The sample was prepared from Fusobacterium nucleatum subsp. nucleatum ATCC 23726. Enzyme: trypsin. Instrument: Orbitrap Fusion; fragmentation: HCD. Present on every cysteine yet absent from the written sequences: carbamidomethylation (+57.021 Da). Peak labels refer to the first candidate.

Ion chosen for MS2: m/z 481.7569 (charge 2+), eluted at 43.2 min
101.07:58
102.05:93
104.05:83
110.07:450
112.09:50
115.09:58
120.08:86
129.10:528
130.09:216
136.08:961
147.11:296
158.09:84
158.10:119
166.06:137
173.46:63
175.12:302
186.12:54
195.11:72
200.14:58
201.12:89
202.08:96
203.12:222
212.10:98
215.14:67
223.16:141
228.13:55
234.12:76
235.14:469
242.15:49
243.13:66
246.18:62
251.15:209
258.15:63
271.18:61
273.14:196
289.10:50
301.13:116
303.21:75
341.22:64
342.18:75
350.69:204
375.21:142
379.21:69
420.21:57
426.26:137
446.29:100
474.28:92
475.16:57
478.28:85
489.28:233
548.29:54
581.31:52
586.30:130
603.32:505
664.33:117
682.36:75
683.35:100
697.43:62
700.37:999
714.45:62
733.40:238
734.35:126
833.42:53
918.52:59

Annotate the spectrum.
m/z 175.12: y1 +R
m/z 489.28: y4 +SNL
m/z 603.32: y5 +N
m/z 700.37: y6 +P
m/z 350.69: y6++
m/z 158.09: y1-NH3
m/z 271.18: y2-NH3
m/z 586.30: y5-NH3
m/z 683.35: y6-NH3
m/z 342.18: b3-H2O
m/z 235.14: a2
m/z 200.14: int(NL-CO)
m/z 202.08: int(NS)
m/z 212.10: int(PN)
m/z 228.13: int(NL)
m/z 112.09: imm R-NH3
m/z 136.08: imm Y

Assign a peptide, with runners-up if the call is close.
VYPNSNLR (98%)

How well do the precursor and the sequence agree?
The theoretical m/z is 481.7563, which gives an error of +1.2 ppm.